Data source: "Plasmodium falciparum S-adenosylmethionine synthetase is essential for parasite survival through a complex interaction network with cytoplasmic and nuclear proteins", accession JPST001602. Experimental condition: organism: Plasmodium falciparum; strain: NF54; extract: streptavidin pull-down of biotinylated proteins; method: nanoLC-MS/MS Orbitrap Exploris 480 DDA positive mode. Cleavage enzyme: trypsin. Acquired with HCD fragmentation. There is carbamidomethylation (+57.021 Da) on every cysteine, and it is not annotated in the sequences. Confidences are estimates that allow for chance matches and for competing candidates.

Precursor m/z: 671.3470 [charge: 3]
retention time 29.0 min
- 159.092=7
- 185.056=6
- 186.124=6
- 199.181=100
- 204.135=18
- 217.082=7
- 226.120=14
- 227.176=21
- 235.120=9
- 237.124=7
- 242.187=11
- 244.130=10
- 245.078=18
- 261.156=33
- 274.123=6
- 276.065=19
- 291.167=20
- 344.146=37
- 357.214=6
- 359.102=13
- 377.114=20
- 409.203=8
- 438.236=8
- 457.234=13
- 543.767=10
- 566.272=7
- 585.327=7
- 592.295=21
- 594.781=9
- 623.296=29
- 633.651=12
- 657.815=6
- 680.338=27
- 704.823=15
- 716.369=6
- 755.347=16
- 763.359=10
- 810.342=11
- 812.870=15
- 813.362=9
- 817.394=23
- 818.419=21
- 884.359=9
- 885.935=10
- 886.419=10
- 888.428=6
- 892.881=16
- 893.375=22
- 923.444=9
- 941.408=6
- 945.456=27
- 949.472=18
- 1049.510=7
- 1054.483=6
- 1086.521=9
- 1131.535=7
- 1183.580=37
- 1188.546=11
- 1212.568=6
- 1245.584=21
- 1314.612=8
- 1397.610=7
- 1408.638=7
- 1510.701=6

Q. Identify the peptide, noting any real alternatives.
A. IKDEVIMPHMSDELINK (prob. 99%)

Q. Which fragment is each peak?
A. internal DEV (344.146); y10 (1183.580); y2 (261.156); y7 (818.419); y10²⁺ (592.295); y8 (949.472); y16³⁺ (633.651); b2 (242.187); y2-NH3 (244.130); b13²⁺ (763.359); y15²⁺ (885.935); y9²⁺ (543.767); b4-NH3²⁺ (235.120); y9 (1086.521); y11 (1314.612); b5 (585.327); b3 (357.214); y11²⁺ (657.815)
Probably mixed in: IICDTYGGWGAHGGGAFSGK (3+), giving y2 (204.135); b2 (227.176); y3 (291.167); y4 (438.236); y8 (680.338); y9 (817.394); y10 (888.428); y11 (945.456); y12 (1131.535); y14 (1245.584); y15 (1408.638)